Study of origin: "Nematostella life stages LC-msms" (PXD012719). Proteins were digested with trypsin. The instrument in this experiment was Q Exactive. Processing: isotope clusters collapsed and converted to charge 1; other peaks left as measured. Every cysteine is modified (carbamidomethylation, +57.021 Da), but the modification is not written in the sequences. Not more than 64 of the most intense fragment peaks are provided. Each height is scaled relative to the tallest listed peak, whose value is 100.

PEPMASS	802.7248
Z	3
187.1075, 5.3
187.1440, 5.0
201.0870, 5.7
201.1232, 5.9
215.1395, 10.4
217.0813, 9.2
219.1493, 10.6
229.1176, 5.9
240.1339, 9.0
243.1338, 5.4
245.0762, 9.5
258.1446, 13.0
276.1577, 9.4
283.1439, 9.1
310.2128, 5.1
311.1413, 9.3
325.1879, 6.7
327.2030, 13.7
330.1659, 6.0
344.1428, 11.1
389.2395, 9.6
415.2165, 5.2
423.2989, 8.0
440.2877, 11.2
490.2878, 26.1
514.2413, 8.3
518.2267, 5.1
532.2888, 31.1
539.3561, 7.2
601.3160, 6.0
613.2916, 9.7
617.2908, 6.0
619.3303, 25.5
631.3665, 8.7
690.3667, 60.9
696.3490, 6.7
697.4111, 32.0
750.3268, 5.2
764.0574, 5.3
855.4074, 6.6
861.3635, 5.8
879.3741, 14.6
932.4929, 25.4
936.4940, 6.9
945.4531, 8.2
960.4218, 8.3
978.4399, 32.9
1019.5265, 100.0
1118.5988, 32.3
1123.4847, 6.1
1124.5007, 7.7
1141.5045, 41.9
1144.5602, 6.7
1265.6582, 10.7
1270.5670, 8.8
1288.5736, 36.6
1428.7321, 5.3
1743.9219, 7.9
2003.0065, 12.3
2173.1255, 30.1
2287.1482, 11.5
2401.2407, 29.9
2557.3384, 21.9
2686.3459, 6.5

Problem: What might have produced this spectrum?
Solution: {"EKYDVDEVYFVSEIAETLEK": 0.99}

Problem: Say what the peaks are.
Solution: 187.1075 = internal-VS, 187.1440 = internal-TL-CO, 201.0870 = internal-AE, 201.1232 = internal-EV-CO, 215.1395 = internal-TL, 217.0813 = internal-SE, 229.1176 = internal-EV, 240.1339 = b2-H2O, 243.1338 = internal-EI, 245.0762 = internal-DE, 258.1446 = b2, 276.1577 = y2, 283.1439 = internal-YF-CO, 311.1413 = internal-YF, 330.1659 = internal-SEI, 344.1428 = internal-VDE, 389.2395 = y3, 415.2165 = internal-IAET, 490.2878 = y4, 518.2267 = b4-H2O, 601.3160 = y5-H2O, 617.2908 = b5-H2O, 619.3303 = y5, 690.3667 = y6, 750.3268 = b6, 861.3635 = b7-H2O, 879.3741 = b7, 932.4929 = y8, 978.4399 = b8, 1019.5265 = y9, 1118.5988 = y10, 1123.4847 = b9-H2O, 1141.5045 = b9, 1265.6582 = y11, 1270.5670 = b10-H2O, 1288.5736 = b10, 1428.7321 = y12

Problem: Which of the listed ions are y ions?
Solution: y2, y3, y4, y5, y6, y8, y9, y10, y11 and y12.

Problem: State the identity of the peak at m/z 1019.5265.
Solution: m/z 1019.5265 is due to y9, that is, the last 9 residues (SEIAETLEK), charge 1+.

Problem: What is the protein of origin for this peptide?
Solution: Xaa-Pro dipeptidase (NEMVEDRAFT_v1g236342, A7RHF5), residues 119 to 138.